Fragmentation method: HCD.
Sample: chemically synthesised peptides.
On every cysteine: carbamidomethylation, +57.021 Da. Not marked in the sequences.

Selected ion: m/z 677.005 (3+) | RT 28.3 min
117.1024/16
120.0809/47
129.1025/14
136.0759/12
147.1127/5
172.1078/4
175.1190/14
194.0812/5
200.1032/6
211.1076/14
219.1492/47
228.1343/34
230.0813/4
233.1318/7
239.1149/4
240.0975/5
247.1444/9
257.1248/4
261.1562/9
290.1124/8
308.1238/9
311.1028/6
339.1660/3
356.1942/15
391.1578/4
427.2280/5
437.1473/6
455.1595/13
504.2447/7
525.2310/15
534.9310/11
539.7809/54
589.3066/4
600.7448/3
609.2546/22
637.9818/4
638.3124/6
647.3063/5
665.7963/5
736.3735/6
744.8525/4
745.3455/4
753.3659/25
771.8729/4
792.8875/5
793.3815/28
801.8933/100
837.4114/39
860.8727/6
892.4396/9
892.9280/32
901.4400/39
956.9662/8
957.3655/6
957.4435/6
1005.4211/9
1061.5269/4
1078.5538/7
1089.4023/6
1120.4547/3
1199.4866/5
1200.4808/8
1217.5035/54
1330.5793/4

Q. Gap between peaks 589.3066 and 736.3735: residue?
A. The residue mass of phenylalanine (F) is 147.0684, which matches the gap of 147.0669.

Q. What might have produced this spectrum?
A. VQQAPPNTDWRFSQAQR
Chance of being right: 0.99
Other candidates: n/a

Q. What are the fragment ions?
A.
m/z 175.1190: y1
m/z 589.3066: y5
m/z 736.3735: y6
m/z 1078.5538: y8
m/z 539.7809: y8++
m/z 753.3659: y12++
m/z 801.8933: y13++
m/z 837.4114: y14++
m/z 901.4400: y15++
m/z 228.1343: b2
m/z 356.1942: b3
m/z 427.2280: b4
m/z 1061.5269: y8-NH3
m/z 744.8525: y12-NH3++
m/z 792.8875: y13-H2O++
m/z 793.3815: y13-NH3++
m/z 892.4396: y15-H2O++
m/z 892.9280: y15-NH3++
m/z 211.1076: b2-NH3
m/z 339.1660: b3-NH3
m/z 638.3124: b11-H2O++
m/z 172.1078: QA-CO internal
m/z 200.1032: QA internal
m/z 257.1248: QQ internal
m/z 525.2310: PPNTD internal
m/z 120.0809: imm F